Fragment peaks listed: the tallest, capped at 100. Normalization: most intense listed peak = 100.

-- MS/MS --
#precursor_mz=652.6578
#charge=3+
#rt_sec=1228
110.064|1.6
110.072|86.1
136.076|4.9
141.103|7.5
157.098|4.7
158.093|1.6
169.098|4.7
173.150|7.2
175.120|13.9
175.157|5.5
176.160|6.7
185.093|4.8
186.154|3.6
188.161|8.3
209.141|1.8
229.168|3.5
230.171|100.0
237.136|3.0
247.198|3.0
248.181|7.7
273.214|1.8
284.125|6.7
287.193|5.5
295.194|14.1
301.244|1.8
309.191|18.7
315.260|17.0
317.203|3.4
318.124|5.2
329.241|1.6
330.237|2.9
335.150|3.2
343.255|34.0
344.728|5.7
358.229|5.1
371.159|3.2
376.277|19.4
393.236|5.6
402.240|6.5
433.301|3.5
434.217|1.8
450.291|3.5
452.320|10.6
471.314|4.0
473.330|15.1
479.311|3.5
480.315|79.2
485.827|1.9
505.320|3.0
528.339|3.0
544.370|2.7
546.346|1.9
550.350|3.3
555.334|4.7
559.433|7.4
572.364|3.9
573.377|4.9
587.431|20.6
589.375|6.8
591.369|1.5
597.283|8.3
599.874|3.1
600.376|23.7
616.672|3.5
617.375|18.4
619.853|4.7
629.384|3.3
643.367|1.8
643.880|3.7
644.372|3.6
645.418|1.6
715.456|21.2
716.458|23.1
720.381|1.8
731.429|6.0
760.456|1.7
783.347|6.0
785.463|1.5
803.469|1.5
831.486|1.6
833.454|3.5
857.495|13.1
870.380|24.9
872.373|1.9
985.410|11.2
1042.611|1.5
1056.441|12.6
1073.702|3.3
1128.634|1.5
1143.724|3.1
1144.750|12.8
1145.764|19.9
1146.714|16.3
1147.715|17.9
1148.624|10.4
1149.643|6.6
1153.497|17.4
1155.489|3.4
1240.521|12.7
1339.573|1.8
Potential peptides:
- [TMT6plex]-LHHVSPADSGEYVC[Carbamidomethyl]R - 99%
Modifications: a TMT 6/10/11-plex tag on the N-terminus and carbamidomethylation on C14
Molecular formula: C81[13C]4H131N24[15N]O26S
Mass error: -0.3 ppm
Share of listed intensity explained: 57%
Bonds covered: 13 of 14
Protein match: Basement membrane-specific heparan sulfate proteoglycan core protein (HSPG2, P98160)
Position in protein: 2780-2794
Species: Homo sapiens
Stretches of unproven order: G10-E11
Annotated peaks:
110.072,imm. H
136.076,imm. Y
141.103,internal PA-CO
157.098,internal SP-CO
158.093,y1-NH3
169.098,internal PA
175.120,y1
185.093,internal SP
209.141,internal HV-CO
230.171,intact tag
237.136,internal HV
284.125,internal PAD
309.191,b3²⁺
315.260,a1
318.124,y2-NH3
335.150,y2
343.255,b1
371.159,internal SPAD
393.236,b5-H2O²⁺
402.240,b5²⁺
434.217,y3
452.320,a2
480.315,b2
589.375,a3
597.283,y4
617.375,b3
783.347,y6
785.463,b5-H2O
803.469,b5
870.380,y7
985.410,y8
1056.441,y9
1153.497,y10
1240.521,y11

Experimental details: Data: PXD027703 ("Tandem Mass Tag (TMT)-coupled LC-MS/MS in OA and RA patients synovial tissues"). The sample originates from Homo sapiens. The digest was prepared with trypsin. Instrument used: Q Exactive. Fragmentation used: HCD.